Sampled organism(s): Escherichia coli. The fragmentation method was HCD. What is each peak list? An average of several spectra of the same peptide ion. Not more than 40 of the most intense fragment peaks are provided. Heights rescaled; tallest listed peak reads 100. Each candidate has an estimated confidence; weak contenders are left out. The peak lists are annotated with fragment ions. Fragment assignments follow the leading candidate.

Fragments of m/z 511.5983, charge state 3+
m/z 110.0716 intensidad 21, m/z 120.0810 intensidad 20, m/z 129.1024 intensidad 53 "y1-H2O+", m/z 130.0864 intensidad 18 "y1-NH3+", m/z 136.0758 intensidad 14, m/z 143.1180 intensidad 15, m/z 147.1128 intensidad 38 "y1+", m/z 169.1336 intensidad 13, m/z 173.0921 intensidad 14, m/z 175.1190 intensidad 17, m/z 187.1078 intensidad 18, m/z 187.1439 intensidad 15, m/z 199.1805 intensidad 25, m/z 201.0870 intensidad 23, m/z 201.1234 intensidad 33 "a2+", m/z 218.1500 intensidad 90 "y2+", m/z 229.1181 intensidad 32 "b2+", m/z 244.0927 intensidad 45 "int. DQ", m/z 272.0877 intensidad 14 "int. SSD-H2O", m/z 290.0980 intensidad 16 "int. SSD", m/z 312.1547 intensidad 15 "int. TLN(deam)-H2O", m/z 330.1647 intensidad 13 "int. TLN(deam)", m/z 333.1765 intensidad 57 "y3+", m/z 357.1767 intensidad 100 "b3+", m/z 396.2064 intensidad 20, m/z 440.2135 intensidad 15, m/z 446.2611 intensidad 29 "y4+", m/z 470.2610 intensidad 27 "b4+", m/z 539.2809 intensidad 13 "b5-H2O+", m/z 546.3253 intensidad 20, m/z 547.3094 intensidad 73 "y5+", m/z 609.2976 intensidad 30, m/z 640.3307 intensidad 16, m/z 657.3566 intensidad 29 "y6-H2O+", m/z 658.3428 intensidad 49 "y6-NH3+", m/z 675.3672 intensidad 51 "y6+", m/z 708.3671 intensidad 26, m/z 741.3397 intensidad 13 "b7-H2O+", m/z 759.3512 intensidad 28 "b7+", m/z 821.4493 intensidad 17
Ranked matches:
* IDQLSSDVQTLN(deam)AK, near certain, 99%
Mods: deamidation on N12; Chemical formula: C64H109N17O26; Calculated monoisotopic mass: 1531.7730 Da; Cleavages seen: 10 of 13; Source protein: Major outer membrane lipoprotein Lpp (lpp, P69776); Taxon: Escherichia coli; Order taken from the database: I1-D2, S5-D7